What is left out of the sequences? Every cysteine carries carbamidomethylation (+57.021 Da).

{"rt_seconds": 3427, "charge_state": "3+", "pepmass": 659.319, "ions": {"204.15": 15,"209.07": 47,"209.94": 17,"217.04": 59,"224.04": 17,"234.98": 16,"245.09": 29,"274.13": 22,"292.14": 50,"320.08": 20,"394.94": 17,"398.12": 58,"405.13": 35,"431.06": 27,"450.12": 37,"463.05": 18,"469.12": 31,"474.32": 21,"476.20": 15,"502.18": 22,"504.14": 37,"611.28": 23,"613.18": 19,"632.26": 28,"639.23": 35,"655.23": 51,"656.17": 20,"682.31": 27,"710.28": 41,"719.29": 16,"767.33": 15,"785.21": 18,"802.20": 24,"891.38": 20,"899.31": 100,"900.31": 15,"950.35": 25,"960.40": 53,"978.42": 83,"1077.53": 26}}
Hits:
1. GPHLVQSDGSVPFWAHAGN - 99%
Intensity explained: 60%
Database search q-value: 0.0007
Precursor neutral mass: 1974.935 Da
Order taken from the database: G1-H3, D8-G9, H16-N19
Assignments: 234.98 = y5++; 274.13 = b3-H2O; 292.14 = b3; 398.12 = y4; 405.13 = b4; 450.12 = y8++; 469.12 = y5; 476.20 = a5; 504.14 = b5; 632.26 = b6; 655.23 = y6; 656.17 = y6 isotope; 719.29 = b7; 785.21 = y7-NH3; 802.20 = y7; 891.38 = b9; 899.31 = y8; 900.31 = y8 isotope; 960.40 = y18++ or b10-H2O; 978.42 = b10; 1077.53 = b11

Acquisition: The digesting enzyme was trypsin. The fragments were produced by HCD. MS2 resolution: low (0.5 m/z tolerance).